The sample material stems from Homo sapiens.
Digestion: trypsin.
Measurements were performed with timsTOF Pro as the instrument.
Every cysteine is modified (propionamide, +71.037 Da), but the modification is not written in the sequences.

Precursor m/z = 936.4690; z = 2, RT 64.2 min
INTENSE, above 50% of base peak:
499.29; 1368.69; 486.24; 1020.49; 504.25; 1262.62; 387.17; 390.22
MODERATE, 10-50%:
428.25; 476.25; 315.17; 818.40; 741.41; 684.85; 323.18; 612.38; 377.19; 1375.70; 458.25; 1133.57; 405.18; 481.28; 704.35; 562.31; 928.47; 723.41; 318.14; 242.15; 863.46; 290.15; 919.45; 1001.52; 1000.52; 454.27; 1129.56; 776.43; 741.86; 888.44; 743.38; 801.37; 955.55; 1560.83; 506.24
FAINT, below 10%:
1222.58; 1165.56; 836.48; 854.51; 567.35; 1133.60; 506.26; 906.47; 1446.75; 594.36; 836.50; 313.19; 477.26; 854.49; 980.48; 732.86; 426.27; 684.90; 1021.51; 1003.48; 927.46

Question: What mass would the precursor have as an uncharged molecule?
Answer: Result 1870.923 Da; calc: (m/z − 1.00728) × 2.

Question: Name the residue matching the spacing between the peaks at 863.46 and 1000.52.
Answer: Difference 137.06, in line with histidine (H) (residue mass 137.06).

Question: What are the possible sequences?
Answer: PGYSVPAAEHSTITAWGK (99%)

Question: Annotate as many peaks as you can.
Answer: 290.15 = a3 | 318.14 = b3 | 387.17 = b4-H2O | 390.22 = y3 | 405.18 = b4 | 476.25 = a5 | 486.24 = b5-H2O | 504.25 = b5 | 562.31 = y5 | 684.85 = y13 2+ | 732.86 = b15-H2O 2+ | 741.86 = b15 2+ | 743.38 = b8 | 776.43 = y7 | 863.46 = y8 | 927.46 = precursor-H2O 2+ | 1000.52 = y9 | 1001.52 = y9 13C | 1129.56 = y10 | 1368.69 = y13

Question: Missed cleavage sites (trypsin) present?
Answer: Zero.

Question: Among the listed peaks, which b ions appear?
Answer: b3, b4, b5, b8 and b15.

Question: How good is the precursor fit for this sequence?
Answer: Error in ppm: +1.1 (calculated m/z 936.4680).

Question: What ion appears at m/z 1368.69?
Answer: Assignment for m/z 1368.69: y13, i.e. the last 13 residues (PAAEHSTITAWGK), charge 1+.